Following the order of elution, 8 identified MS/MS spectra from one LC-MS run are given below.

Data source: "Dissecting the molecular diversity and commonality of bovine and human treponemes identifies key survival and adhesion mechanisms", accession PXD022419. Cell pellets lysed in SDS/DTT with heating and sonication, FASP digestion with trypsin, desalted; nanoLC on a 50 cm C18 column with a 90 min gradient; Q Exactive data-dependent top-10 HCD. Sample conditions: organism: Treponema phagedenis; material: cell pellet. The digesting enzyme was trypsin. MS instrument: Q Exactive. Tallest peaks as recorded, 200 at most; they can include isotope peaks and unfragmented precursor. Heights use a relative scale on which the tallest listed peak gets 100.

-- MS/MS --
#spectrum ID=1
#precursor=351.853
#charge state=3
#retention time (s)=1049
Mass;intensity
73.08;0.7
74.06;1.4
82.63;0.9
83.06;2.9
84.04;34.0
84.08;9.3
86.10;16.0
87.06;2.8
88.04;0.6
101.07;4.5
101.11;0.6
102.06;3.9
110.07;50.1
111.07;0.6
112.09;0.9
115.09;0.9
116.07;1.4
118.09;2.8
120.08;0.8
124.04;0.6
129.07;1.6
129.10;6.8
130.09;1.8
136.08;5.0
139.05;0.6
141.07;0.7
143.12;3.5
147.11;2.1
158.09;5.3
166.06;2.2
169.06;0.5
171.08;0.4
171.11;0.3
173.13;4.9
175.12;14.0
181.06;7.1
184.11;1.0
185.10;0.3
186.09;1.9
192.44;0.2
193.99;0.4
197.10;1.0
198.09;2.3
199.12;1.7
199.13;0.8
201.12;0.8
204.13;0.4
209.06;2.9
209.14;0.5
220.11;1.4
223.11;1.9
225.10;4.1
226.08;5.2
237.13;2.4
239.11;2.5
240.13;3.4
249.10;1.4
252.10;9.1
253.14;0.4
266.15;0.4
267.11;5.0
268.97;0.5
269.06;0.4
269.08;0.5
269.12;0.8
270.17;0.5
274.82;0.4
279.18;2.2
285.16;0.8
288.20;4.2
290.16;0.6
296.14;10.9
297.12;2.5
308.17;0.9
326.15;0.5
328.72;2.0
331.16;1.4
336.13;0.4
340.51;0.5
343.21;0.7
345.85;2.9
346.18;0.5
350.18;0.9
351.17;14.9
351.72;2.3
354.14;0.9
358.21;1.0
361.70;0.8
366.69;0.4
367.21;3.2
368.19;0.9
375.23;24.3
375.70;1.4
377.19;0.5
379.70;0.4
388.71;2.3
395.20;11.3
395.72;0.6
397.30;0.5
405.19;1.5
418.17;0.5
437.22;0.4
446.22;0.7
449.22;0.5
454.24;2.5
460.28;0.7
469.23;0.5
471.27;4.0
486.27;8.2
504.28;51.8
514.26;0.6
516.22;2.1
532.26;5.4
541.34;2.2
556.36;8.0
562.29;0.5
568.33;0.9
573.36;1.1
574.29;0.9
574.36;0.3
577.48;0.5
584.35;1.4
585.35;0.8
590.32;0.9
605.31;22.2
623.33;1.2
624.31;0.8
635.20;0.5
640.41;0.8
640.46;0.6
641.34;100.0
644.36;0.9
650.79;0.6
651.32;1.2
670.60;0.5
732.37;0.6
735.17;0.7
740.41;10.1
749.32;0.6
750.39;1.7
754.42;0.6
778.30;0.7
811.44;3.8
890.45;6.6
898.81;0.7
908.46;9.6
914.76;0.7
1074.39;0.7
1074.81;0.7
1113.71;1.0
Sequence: QNAVHESIR 99%
Fragment annotation: 175.12: y1 | 288.20: y2 | 375.23: y3 | 504.28: y4 | 641.34: y5 | 740.41: y6 | 811.44: y7 | 158.09: y1-NH3 | 358.21: y3-NH3 | 486.27: y4-H2O | 623.33: y5-H2O | 624.31: y5-NH3 | 361.70: y6-H2O 2+ | 908.46: y8-NH3 | 454.24: y8-H2O 2+ | 225.10: b2-H2O | 226.08: b2-NH3 | 296.14: b3-H2O | 297.12: b3-NH3 | 395.20: b4-H2O | 532.26: b5-H2O | 331.16: b6-H2O 2+ | 749.32: b7-NH3 | 101.07: a1 | 345.85: p-H2O 3+ | 143.12: int AV-CO | 171.11: int AV | 173.13: int SI-CO | 186.09: int NA | 201.12: int SI | 209.14: int VH-CO | 237.13: int VH | 239.11: int HE-CO | 249.10: int HE-H2O | 267.11: int HE | 285.16: int NAV | 308.17: int AVH | 336.13: int HES-H2O | 354.14: int HES | 437.22: int AVHE | 84.04: imm E-H2O | 86.10: imm L/I | 87.06: imm N | 102.06: imm E | 110.07: imm H | 112.09: imm R-NH3 | 346.18: p-H2O 3+ M+1

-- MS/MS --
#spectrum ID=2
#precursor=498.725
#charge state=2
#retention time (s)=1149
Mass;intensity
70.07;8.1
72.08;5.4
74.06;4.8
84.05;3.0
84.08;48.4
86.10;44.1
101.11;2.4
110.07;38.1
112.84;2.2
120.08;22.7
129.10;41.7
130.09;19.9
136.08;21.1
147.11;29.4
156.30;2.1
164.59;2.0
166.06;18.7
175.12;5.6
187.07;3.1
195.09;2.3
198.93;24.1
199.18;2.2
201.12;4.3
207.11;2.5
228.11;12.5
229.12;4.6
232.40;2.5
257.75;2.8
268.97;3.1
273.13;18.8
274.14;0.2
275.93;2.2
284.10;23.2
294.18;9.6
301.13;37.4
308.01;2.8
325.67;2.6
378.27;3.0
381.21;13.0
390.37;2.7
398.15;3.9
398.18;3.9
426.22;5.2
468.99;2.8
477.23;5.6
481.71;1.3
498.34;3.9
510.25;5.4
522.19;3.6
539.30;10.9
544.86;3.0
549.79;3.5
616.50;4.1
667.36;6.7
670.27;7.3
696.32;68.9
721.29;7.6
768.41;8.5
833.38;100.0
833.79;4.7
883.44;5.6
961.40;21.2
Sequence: YHGEESFK 99%
Fragment annotation: 147.11: y1 | 294.18: y2 | 381.21: y3 | 510.25: y4 | 696.32: y6 | 833.38: y7 | 301.13: b2 | 129.10: y1-H2O | 130.09: y1-NH3 | 273.13: a2 | 187.07: int GE | 195.09: int HG | 84.05: imm E-H2O | 84.08: imm K-NH3 | 101.11: imm K | 110.07: imm H | 120.08: imm F | 136.08: imm Y | 274.14: a2 M+1

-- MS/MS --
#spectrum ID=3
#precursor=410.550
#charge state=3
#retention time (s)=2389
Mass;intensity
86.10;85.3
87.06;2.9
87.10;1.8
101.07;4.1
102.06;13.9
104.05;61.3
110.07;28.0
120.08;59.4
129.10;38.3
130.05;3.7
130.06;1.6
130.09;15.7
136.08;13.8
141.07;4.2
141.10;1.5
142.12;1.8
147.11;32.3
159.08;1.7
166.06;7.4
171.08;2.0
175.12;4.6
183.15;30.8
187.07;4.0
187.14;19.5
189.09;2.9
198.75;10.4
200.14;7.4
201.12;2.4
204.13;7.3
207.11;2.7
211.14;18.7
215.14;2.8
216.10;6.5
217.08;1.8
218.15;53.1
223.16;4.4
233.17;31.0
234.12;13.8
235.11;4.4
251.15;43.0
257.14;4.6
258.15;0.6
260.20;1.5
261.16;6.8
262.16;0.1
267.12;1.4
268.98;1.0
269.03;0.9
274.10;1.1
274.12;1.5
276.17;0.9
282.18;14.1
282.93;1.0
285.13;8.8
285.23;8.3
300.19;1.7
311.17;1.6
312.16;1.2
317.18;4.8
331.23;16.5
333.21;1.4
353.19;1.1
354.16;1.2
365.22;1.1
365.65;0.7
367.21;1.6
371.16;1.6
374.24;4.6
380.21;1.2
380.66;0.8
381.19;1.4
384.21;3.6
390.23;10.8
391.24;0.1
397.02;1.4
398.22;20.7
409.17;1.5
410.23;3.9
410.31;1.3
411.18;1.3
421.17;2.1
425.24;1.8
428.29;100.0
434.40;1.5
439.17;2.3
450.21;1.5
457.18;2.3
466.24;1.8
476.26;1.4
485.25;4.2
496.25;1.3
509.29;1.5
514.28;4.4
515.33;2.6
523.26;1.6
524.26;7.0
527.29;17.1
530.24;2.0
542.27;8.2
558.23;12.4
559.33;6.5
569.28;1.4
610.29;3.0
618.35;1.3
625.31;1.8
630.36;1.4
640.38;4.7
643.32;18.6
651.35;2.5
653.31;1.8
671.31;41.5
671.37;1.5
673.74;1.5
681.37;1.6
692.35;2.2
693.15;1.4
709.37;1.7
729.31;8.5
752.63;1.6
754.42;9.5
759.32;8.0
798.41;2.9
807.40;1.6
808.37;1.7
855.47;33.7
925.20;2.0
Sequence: LHFSGEMPIAK 99%
Fragment annotation: 147.11: y1 | 218.15: y2 | 331.23: y3 | 428.29: y4 | 559.33: y5 | 251.15: b2 | 398.22: b3 | 485.25: b4 | 542.27: b5 | 671.31: b6 | 450.21: b8 2+ | 129.10: y1-H2O | 130.09: y1-NH3 | 200.14: y2-H2O | 201.12: y2-NH3 | 380.21: b3-H2O | 234.12: b4-H2O 2+ | 653.31: b6-H2O | 223.16: a2 | 514.28: a5 | 643.32: a6 | 159.08: int GE-CO | 183.15: int PI-CO | 187.07: int GE | 207.11: int FS-CO | 211.14: int PI | 235.11: int FS | 257.14: int HF-CO | 274.10: int SGE | 282.18: int PIA | 285.13: int HF | 421.17: int FSGE | 86.10: imm L/I | 102.06: imm E | 104.05: imm M | 110.07: imm H | 120.08: imm F | 87.10: imm L/I M+1 | 258.15: int HF-CO M+1
Likely interfering peptide: LFITNIHGSVK (3+), giving 261.16: b2 | 333.21: y3 | 390.23: y4 | 527.29: y5 | 640.38: y6 | 754.42: y7 | 855.47: y8

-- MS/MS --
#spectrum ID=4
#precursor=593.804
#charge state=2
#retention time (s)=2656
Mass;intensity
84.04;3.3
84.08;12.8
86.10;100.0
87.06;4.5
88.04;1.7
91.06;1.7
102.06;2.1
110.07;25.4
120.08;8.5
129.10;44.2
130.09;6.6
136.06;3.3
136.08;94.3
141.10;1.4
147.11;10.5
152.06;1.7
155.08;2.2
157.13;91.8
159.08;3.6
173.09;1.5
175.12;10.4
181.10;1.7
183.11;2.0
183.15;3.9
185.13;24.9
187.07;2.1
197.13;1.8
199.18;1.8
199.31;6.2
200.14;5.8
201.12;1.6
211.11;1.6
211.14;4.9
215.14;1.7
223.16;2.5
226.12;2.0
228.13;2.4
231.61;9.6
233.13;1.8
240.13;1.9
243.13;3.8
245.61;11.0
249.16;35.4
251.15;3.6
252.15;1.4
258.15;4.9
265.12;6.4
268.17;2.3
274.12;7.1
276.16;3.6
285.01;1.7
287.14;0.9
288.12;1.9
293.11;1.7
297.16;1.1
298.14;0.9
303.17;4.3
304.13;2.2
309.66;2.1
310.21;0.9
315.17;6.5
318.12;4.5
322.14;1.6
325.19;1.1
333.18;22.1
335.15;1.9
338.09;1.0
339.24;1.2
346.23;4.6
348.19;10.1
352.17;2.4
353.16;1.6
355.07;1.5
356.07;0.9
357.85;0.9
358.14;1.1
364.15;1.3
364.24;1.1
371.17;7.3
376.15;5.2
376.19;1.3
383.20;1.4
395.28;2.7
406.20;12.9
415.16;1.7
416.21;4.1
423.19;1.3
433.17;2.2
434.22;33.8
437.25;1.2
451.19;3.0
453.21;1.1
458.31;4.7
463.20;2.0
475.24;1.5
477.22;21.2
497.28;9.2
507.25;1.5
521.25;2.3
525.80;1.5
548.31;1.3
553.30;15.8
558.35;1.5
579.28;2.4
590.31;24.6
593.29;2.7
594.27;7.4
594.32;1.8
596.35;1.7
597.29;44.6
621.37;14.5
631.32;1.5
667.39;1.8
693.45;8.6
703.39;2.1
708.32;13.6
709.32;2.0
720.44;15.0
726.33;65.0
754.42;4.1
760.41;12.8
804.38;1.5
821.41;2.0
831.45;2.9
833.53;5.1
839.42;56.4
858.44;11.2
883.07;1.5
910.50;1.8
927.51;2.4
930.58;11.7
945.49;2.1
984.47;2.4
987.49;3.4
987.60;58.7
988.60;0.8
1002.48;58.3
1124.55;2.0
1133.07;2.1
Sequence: AIYLEYTGEK 99%
Fragment annotation: 147.11: y1 | 276.16: y2 | 333.18: y3 | 434.22: y4 | 597.29: y5 | 726.33: y6 | 839.42: y7 | 1002.48: y8 | 185.13: b2 | 348.19: b3 | 129.10: y1-H2O | 130.09: y1-NH3 | 258.15: y2-H2O | 315.17: y3-H2O | 416.21: y4-H2O | 579.28: y5-H2O | 708.32: y6-H2O | 821.41: y7-H2O | 984.47: y8-H2O | 157.13: a2 | 159.08: int TG | 187.07: int GE | 215.14: int LE-CO | 243.13: int LE | 265.12: int YT | 288.12: int TGE | 293.11: int EY | 304.13: int YTG-H2O | 322.14: int YTG | 406.20: int YLE | 507.25: int LEYT | 84.04: imm E-H2O | 84.08: imm K-NH3 | 86.10: imm L/I | 102.06: imm E | 136.08: imm Y | 709.32: y6-H2O M+1
Likely interfering peptide: NANYEATANAGLIAAC[Carbamidomethyl]R (3+), giving 175.12: y1 | 335.15: y2 | 463.20: b4 | 477.22: y4 | 590.31: y5 | 703.39: y6 | 760.41: y7 | 831.45: y8 | 945.49: y9

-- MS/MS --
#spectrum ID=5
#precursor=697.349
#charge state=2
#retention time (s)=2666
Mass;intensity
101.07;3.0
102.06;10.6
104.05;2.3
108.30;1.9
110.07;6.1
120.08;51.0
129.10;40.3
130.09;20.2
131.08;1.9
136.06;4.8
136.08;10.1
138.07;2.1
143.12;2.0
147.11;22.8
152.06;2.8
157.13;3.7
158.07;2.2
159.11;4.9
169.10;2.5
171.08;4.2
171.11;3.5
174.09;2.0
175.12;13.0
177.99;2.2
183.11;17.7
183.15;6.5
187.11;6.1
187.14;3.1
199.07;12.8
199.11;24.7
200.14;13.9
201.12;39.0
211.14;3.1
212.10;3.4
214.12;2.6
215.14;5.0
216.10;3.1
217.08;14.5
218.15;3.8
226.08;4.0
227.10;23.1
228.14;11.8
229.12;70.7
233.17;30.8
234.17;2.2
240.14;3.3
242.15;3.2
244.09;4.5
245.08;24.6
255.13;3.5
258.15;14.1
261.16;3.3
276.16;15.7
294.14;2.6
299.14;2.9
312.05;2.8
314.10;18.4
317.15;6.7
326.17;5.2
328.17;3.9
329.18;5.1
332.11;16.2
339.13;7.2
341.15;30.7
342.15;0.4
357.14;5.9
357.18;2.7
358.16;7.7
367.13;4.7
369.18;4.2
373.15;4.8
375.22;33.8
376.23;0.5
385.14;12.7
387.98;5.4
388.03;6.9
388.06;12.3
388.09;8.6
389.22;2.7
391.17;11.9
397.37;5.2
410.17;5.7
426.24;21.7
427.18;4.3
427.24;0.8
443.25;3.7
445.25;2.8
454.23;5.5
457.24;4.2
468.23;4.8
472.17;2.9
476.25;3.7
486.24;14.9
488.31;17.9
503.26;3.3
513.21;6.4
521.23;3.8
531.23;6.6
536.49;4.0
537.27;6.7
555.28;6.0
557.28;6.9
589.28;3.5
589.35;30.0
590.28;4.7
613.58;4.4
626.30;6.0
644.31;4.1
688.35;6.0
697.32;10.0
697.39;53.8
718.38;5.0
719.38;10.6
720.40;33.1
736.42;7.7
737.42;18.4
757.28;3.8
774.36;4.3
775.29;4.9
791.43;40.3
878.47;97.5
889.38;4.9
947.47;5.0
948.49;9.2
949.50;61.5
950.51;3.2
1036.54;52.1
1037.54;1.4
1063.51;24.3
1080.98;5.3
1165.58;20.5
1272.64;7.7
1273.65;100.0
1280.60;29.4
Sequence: IDESASAMTIVEK 99%
Fragment annotation: 147.11: y1 | 276.16: y2 | 375.22: y3 | 488.31: y4 | 589.35: y5 | 720.40: y6 | 791.43: y7 | 878.47: y8 | 949.50: y9 | 1036.54: y10 | 1165.58: y11 | 1280.60: y12 | 229.12: b2 | 358.16: b3 | 129.10: y1-H2O | 130.09: y1-NH3 | 258.15: y2-H2O | 427.18: b4-H2O | 201.12: a2 | 187.14: int TI-CO | 199.07: int ES-H2O | 215.14: int TI | 217.08: int ES | 245.08: int DE | 314.10: int DES-H2O | 317.15: int SASA | 332.11: int DES | 391.17: int SAMT | 443.25: int TIVE | 445.25: int MTIV | 102.06: imm E | 104.05: imm M | 376.23: y3 M+1 | 950.51: y9 M+1 | 1037.54: y10 M+1

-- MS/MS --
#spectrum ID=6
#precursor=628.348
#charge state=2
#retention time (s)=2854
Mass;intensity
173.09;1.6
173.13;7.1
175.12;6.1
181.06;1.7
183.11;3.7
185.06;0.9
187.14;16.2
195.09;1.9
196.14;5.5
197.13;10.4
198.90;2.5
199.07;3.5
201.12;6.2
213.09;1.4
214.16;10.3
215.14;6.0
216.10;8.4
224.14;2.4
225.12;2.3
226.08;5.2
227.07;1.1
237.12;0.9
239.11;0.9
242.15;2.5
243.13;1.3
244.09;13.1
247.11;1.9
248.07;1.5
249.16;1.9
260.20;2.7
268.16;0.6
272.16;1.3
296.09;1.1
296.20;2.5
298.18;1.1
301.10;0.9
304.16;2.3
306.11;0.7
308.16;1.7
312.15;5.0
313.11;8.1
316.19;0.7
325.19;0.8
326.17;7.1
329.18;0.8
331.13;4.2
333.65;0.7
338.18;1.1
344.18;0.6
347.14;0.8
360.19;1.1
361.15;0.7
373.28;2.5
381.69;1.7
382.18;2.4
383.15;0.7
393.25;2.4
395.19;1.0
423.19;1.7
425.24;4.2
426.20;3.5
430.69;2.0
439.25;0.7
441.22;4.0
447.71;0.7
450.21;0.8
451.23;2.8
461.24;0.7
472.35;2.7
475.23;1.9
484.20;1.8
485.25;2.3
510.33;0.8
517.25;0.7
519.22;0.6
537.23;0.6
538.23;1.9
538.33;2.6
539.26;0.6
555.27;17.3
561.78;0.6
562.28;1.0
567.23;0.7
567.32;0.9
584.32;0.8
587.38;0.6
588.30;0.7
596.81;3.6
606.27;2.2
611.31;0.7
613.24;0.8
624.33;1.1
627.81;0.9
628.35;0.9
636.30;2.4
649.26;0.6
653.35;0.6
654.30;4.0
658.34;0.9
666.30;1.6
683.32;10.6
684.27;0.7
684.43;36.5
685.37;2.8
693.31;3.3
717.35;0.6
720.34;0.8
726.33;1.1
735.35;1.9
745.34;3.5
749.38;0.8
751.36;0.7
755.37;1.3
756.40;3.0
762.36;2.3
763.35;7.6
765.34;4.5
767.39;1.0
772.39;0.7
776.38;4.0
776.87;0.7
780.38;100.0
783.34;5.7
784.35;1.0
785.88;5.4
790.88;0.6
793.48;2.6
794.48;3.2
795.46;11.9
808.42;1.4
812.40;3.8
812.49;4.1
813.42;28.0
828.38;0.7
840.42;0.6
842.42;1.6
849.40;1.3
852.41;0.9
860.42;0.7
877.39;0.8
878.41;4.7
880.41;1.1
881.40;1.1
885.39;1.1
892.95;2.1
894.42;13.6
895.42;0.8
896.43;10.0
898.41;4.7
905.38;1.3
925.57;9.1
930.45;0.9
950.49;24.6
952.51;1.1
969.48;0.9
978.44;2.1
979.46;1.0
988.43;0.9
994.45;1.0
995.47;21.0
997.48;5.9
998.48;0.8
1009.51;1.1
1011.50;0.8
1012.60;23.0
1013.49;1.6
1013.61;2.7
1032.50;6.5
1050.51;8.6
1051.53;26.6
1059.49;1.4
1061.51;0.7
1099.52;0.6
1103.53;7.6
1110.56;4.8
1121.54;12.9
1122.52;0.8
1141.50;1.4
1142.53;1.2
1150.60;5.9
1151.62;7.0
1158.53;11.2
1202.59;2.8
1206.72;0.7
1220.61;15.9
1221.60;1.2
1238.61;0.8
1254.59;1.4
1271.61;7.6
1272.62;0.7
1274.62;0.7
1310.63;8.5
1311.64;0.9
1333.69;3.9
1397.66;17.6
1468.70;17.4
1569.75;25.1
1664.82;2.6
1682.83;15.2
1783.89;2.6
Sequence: NESLQPDVILK 99%
Fragment annotation: 260.20: y2 | 373.28: y3 | 472.35: y4 | 587.38: y5 | 684.43: y6 | 812.49: y7 | 925.57: y8 | 1012.60: y9 | 244.09: b2 | 331.13: b3 | 794.48: y7-H2O | 795.46: y7-NH3 | 226.08: b2-H2O | 227.07: b2-NH3 | 313.11: b3-H2O | 426.20: b4-H2O | 216.10: a2 | 628.35: p 2+ | 1013.61: y9 M+1
Likely interfering peptide: VTLTASC[Carbamidomethyl]VTHGATVFYR (3+), giving 175.12: y1 | 201.12: b2 | 338.18: y2 | 485.25: y3 | 584.32: y4 | 685.37: y5 | 756.40: y6 | 813.42: y7 | 950.49: y8 | 1051.53: y9 | 1150.60: y10 | 1310.63: y11 | 1397.66: y12 | 1468.70: y13 | 1569.75: y14 | 1682.83: y15 | 1783.89: y16

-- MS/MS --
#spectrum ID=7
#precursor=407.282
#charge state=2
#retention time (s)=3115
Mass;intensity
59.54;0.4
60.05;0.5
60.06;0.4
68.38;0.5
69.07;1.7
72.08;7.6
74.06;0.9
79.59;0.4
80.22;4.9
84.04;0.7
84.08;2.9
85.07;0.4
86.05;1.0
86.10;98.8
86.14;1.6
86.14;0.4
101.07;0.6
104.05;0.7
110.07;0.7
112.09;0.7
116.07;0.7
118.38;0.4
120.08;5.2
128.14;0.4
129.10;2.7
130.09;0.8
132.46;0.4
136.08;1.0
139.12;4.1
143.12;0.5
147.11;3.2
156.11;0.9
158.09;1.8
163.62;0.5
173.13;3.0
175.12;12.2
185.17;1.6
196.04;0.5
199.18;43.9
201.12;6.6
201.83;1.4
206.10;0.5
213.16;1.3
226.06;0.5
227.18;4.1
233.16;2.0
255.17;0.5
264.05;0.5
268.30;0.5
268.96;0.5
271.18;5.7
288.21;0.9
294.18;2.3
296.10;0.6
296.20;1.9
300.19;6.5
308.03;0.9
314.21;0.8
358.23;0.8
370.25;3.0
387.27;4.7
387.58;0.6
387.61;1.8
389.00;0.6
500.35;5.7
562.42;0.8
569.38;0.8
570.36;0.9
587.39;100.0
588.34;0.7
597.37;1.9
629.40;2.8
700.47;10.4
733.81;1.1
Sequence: LISLVLR 98%
Fragment annotation: 175.12: y1 | 288.21: y2 | 387.27: y3 | 500.35: y4 | 587.39: y5 | 700.47: y6 | 227.18: b2 | 314.21: b3 | 158.09: y1-NH3 | 271.18: y2-NH3 | 370.25: y3-NH3 | 569.38: y5-H2O | 570.36: y5-NH3 | 296.20: b3-H2O | 199.18: a2 | 173.13: int IS-CO | 185.17: int LV-CO | 201.12: int IS | 213.16: int LV | 300.19: int SLV | 60.05: imm S | 72.08: imm V | 86.10: imm L/I | 112.09: imm R-NH3

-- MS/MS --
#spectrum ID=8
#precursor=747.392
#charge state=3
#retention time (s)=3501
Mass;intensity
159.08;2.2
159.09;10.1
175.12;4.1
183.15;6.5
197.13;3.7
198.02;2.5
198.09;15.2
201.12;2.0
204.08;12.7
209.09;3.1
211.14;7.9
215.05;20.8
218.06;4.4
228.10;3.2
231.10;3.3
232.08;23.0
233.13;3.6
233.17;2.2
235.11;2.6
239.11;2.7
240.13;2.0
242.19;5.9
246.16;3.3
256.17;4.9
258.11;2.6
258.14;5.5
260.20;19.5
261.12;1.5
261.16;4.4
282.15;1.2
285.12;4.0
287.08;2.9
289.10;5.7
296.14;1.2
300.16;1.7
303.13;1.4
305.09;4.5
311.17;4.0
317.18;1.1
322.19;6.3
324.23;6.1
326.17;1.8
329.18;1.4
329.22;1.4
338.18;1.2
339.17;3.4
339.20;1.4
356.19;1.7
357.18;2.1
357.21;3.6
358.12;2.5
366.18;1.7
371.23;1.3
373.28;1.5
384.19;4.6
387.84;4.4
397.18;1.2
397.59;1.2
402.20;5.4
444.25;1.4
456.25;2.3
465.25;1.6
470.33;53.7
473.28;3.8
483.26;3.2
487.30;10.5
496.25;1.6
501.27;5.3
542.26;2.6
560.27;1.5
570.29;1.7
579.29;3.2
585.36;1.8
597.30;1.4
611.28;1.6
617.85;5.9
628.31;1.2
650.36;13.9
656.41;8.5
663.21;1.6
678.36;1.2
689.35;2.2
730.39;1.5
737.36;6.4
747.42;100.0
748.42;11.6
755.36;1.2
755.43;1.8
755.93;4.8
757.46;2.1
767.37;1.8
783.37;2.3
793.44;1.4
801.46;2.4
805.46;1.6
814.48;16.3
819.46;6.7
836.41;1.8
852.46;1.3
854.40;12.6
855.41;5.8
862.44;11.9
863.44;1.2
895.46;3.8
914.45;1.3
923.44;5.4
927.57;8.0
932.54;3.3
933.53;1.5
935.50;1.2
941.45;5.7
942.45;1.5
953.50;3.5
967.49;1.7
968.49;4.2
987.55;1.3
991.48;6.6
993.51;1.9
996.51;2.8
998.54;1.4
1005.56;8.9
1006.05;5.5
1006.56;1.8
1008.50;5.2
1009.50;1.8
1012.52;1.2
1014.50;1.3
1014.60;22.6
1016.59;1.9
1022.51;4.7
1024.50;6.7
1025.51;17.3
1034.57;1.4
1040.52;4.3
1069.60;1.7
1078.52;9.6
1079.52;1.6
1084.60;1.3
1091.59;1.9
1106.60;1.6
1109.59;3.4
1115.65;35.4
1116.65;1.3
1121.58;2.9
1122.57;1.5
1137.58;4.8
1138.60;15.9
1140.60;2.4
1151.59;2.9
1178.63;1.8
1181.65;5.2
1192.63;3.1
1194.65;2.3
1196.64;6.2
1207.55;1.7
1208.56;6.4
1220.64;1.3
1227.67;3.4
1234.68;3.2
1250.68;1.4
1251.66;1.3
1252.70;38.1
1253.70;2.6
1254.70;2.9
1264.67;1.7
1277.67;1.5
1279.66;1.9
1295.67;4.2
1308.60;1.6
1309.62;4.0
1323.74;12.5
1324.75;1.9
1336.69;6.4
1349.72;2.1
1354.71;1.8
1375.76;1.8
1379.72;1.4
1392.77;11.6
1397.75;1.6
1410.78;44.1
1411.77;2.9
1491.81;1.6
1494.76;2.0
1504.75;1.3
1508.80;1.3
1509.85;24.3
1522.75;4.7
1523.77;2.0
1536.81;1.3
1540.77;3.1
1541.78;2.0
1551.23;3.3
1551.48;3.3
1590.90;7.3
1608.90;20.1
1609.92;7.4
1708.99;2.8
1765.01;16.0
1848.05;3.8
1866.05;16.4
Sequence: LKETISFLTESEDPYLQAR 90%
Fragment annotation: 175.12: y1 | 246.16: y2 | 487.30: y4 | 650.36: y5 | 862.44: y7 | 991.48: y8 | 1078.52: y9 | 1207.55: y10 | 1308.60: y11 | 242.19: b2 | 371.23: b3 | 585.36: b5 | 819.46: b7 | 932.54: b8 | 730.39: y6-NH3 | 801.46: b7-H2O | 863.44: y7 M+1 | 1079.52: y9 M+1
Likely interfering peptide: AC[Carbamidomethyl]GSTGVVVSAHTSLGTWPILK (3+), giving 232.08: b2 | 260.20: y2 | 289.10: b3 | 373.28: y3 | 470.33: y4 | 656.41: y5 | 757.46: y6 | 814.48: y7 | 927.57: y8 | 1014.60: y9 | 1115.65: y10 | 1252.70: y11 | 1323.74: y12 | 1410.78: y13 | 1509.85: y14 | 1608.90: y15 | 1765.01: y17 | 1866.05: y18